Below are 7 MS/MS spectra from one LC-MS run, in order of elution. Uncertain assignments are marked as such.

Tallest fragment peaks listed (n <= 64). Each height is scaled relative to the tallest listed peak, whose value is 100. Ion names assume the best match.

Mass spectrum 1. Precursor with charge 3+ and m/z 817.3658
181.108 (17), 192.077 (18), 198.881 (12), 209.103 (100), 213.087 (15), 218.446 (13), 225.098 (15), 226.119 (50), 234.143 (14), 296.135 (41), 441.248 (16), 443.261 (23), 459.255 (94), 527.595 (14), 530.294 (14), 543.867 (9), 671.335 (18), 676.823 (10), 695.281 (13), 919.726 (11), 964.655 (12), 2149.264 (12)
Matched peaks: 234.143 [y2]; 459.255 [y4]; 671.335 [y6]; 209.103 [b2]; 296.135 [b3]; 441.248 [y4-H2O]; 181.108 [a2]; 213.087 [int(PD)]; 225.098 [int(HS)]; 226.119 [int(PQ)]
Peptide: AHSPQTDLKDDHDESTPDPQSK as its M+2 isotope
Conf.: 40%
Other candidates: AHSPQ[+0.9840]TDLKDDHDESTPDPQSK as its M+1 isotope (20%); something else (40%)
The 1 Da shift has two readings: isotope or deamidation.

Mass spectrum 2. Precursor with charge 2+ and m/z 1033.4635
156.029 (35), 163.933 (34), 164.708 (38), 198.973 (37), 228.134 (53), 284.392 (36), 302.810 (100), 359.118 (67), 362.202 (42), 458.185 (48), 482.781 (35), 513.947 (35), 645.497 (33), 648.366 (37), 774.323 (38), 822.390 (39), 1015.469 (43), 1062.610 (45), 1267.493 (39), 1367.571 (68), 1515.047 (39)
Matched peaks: 362.202 [y3]; 1267.493 [y11]; 228.134 [b2]; 458.185 [b4]
Peptide: VQDDLKVDEENSSEDSQK as its M+1 isotope
Conf.: 60%
Other candidates: something else (40%)

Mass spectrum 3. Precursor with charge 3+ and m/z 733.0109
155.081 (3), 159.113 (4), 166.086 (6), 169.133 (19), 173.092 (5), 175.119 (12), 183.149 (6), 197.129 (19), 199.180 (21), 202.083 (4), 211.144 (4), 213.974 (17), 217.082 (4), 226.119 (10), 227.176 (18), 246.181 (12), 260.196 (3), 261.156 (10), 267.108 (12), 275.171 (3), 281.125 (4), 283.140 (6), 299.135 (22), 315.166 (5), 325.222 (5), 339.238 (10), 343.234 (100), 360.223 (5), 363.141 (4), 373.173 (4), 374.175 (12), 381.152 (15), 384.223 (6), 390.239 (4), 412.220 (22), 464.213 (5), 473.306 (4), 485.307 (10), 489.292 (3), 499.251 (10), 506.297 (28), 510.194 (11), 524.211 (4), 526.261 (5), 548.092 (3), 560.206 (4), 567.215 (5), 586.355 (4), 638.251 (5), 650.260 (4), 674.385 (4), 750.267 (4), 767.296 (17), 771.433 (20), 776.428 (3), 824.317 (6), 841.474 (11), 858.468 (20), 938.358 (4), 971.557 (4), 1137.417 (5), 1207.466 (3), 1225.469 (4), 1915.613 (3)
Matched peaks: 261.156 [y2]; 360.223 [y3]; 473.306 [y4]; 674.385 [y6]; 771.433 [y7]; 858.468 [y8]; 971.557 [y9]; 381.152 [b3]; 510.194 [b4]; 567.215 [b5]; 638.251 [b6]; 767.296 [b7]; 824.317 [b8]; 938.358 [b9]; 1225.469 [b12]; 363.141 [b3-H2O]; 750.267 [b7-NH3]; 1137.417 [b11-NH3]; 1207.466 [b12-H2O]; 281.125 [int(PSN-H2O)]; 299.135 [int(PSN)]; 315.166 [int(SNL)]; 412.220 [int(PSNL)]
Peptide: NEHEGAEGNESAISPSNLVNK as its M+1 isotope
Conf.: 99%
Share of listed intensity explained: 32%

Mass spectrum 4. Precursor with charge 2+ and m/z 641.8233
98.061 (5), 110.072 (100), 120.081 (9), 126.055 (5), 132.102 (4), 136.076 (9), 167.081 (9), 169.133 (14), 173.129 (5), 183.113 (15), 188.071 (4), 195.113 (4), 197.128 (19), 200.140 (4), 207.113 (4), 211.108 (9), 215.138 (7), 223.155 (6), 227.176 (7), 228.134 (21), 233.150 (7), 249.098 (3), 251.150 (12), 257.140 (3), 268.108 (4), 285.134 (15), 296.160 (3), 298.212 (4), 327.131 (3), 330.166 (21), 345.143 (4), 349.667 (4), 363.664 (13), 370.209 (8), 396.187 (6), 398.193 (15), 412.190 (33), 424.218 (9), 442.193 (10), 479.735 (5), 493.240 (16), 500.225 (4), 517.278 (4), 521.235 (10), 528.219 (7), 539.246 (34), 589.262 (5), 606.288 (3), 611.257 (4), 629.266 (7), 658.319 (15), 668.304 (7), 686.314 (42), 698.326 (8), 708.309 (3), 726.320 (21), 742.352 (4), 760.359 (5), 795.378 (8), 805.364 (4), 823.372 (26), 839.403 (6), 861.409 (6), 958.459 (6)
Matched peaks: 233.150 [y2]; 370.209 [y3]; 517.278 [y4]; 760.359 [y7]; 861.409 [y8]; 958.459 [y9]; 479.735 [y9++]; 228.134 [b2]; 215.138 [y2-H2O]; 742.352 [y7-H2O]; 211.108 [b2-NH3]; 200.140 [a2]; 296.160 [int(PPT)]; 345.143 [int(TGAD)]; 424.218 [int(PPTGA)]; 442.193 [int(PTGAD)]; 539.246 [int(PPTGAD)]; 589.262 [int(PTGADF)]; 110.072 [imm H]; 120.081 [imm F]
Peptide: INPPTGADFHIT
Conf.: 95%
Share of listed intensity explained: 37%

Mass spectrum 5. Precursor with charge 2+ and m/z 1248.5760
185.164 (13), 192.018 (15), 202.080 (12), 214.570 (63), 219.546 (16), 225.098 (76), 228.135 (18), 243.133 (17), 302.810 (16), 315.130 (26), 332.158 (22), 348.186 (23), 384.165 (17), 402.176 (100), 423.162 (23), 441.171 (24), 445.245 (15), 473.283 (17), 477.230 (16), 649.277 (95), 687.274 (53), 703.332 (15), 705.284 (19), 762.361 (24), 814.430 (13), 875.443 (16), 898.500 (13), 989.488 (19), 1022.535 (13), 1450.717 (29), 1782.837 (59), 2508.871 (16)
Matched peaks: 348.186 [y3]; 477.230 [y4]; 649.277 [y6]; 762.361 [y7]; 875.443 [y8]; 989.488 [y9]; 402.176 [b3]; 705.284 [b6]; 384.165 [b3-H2O]; 687.274 [b6-H2O]; 202.080 [int(SN)]; 225.098 [int(HS)]; 228.135 [int(NL)]; 243.133 [int(IE)]; 332.158 [int(PAY)]; 441.171 [int(HSSE)]; 445.245 [int(PAYI)]; 703.332 [int(PAYIEE)]
Peptide: TYHSSEPAYIEEVNLIGDESNK as its M+1 isotope
Conf.: 75%
Other candidates: TYHSSEPAYIEEVN[+0.9840]LIGDESNK (15%)
The 1 Da shift has two readings: isotope or deamidation.

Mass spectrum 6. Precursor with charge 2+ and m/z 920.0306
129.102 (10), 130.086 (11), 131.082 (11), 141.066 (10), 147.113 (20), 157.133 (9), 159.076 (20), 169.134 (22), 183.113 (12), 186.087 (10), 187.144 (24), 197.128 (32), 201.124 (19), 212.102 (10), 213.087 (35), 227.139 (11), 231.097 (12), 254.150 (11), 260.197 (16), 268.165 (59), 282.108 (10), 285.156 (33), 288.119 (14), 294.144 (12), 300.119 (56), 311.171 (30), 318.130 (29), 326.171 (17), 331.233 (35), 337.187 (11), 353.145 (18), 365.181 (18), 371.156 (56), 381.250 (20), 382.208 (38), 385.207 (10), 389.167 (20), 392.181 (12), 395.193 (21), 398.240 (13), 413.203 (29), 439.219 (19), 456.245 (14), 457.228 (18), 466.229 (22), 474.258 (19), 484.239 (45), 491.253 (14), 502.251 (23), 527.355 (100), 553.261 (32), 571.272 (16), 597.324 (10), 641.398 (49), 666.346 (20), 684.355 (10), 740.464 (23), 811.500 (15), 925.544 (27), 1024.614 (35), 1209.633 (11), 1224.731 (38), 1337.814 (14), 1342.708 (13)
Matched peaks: 147.113 [y1]; 260.197 [y2]; 331.233 [y3]; 527.355 [y5]; 641.398 [y6]; 740.464 [y7]; 811.500 [y8]; 925.544 [y9]; 1024.614 [y10]; 1224.731 [y12]; 1337.814 [y13]; 159.076 [b2]; 288.119 [b3]; 389.167 [b4]; 502.251 [b5]; 129.102 [y1-H2O]; 130.086 [y1-NH3]; 141.066 [b2-H2O]; 371.156 [b4-H2O]; 484.239 [b5-H2O]; 597.324 [b6-H2O]; 684.355 [b7-H2O]; 131.082 [a2]; 474.258 [a5]; 169.134 [int(PV-CO)]; 183.113 [int(IS-H2O)]; 186.087 [int(NA)]; 197.128 [int(PV)]; 201.124 [int(IS)]; 212.102 [int(NP)]; 213.087 [int(ET-H2O)]; 231.097 [int(ET)]; 268.165 [int(PVA)]; 285.156 [int(VNA)]; 300.119 [int(SET-H2O)]; 311.171 [int(VNP)]; 318.130 [int(SET)]; 381.250 [int(PVAI)]; 382.208 [int(AVNP)]; 398.240 [int(IVNA)]
Peptide: ASETLISIVNAVNPVAIK
Conf.: 99%
Share of listed intensity explained: 73%

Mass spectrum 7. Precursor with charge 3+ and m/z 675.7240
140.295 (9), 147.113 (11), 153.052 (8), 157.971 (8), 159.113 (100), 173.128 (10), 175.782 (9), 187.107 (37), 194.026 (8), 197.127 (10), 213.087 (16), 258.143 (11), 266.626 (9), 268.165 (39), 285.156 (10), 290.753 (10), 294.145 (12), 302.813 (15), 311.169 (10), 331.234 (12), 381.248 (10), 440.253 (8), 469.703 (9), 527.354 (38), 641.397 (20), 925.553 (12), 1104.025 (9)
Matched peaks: 147.113 [y1]; 331.234 [y3]; 527.354 [y5]; 641.397 [y6]; 925.553 [y9]; 187.107 [b2]; 258.143 [b3]; 159.113 [a2]; 197.127 [int(PV)]; 268.165 [int(PVA)]; 285.156 [int(VNA)]; 311.169 [int(VNP)]; 381.248 [int(PVAI)]
Peptide: SVASETLISIVNAVNPVAIK
Conf.: 90%
Share of listed intensity explained: 70%

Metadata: The sample was sourced from Saccharomyces cerevisiae. Cells lysed by sonication in ProteaseMAX, reduced, alkylated, trypsin digested, desalted on Oasis HLB. Nano LC C18 (120 min gradient) on Q Exactive HF, DDA top 15. Conditions of this sample: medium: YPD. The proteins had been digested by trypsin. Acquired on Q Exactive HF.